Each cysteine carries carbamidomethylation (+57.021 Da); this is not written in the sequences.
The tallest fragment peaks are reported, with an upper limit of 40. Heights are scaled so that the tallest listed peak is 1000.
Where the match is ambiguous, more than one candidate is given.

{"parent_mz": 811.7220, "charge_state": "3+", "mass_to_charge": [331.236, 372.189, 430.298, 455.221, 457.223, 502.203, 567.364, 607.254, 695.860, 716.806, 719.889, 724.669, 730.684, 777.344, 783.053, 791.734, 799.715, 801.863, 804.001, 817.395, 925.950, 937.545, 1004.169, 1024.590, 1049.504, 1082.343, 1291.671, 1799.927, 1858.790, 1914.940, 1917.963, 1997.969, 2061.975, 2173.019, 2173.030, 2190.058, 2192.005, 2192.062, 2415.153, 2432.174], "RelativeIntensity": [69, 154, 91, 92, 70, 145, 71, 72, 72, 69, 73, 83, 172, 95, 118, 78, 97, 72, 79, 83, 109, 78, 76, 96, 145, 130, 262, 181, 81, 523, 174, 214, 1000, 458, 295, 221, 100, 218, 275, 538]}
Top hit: SGVQM(+15.99)NTN(+0.98)FFHESGLEAHVALK (prob. 0.25); else SGVQM(+15.99)N(+0.98)TNFFHESGLEAHVALK (prob. 0.20); else another sequence or form (prob. 0.55)
The site of the modification is ambiguous.
Matched peaks (first sequence): 2061.975: y18 | 1914.940: y17 | 2173.019: y19-NH3 | 2190.058: y19 | 1997.969: y18-CH4SO | 730.684: y19(3+) | 372.189: b4 | 502.203: b5-NH3 | 1024.590: y10 | 430.298: y4 | 937.545: y9 | 567.364: y5 | 331.236: y3

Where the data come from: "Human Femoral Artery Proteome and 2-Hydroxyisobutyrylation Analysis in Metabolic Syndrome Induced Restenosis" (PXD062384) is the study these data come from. The sample was obtained from Homo sapiens. Protease: trypsin. Data acquired on timsTOF Pro. Where isotope peaks gave a fragment's charge, it was converted to its singly charged m/z.